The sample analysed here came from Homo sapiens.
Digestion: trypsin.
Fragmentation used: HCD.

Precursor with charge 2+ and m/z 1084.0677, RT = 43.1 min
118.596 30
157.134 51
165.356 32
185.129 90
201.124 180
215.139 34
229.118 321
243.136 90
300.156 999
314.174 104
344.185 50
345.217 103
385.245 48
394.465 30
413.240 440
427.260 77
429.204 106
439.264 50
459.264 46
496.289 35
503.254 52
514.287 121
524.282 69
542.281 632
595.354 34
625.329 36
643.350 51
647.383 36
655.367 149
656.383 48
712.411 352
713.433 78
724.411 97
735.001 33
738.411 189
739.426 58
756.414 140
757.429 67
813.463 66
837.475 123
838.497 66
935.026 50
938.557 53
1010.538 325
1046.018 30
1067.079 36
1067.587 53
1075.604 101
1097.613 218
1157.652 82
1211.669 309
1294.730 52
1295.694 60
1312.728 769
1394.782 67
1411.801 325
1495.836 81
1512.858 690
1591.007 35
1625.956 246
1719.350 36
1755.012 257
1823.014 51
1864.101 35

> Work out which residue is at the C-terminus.
Lysine, K.

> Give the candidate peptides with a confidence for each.
1. DIALEITVTNSPSNPRNPTK, 99%

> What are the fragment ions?
157.134: int IA-CO, 185.129: int IA, 201.124: a2, 215.139: int IT, 229.118: b2, 243.136: int LE, 300.156: b3, 345.217: y3, 385.245: a4, 413.240: b4, 514.287: a5, 542.281: b5, 655.367: b6, 712.411: y6, 738.411: b7-H2O, 756.414: b7, 837.475: b8-H2O, 1010.538: y9